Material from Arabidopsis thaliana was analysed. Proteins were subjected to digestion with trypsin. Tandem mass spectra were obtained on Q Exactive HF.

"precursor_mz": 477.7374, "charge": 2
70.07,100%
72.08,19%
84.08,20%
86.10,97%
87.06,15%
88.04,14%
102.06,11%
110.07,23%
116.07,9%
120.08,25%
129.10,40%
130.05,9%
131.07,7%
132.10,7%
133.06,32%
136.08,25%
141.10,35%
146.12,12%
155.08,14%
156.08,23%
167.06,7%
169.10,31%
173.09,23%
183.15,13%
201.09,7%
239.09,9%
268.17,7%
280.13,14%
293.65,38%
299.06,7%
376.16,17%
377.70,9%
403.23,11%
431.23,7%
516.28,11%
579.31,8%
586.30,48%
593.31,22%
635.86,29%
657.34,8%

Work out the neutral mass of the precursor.
M = (m/z − 1.00728) × 2 = 953.460 Da.

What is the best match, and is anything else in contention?
1) EAPAPIGYH (prob. 95%)

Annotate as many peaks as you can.
imm. P at 70.07, imm. L/I at 86.10, a1 at 102.06, imm. H at 110.07, imm. Y at 136.08, AP-CO internal at 141.10, y1 at 156.08, AP internal at 169.10, a2 at 173.09, b2 at 201.09, PIG internal at 268.17, b3-H2O at 280.13, y5++ at 293.65, y3 at 376.16, y7++ at 377.70, PIGY internal at 431.23, b6 at 579.31, y5 at 586.30, y6 at 657.34

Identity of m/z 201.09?
At m/z 201.09: b2, corresponding to the first 2 residues (EA), charge 1+.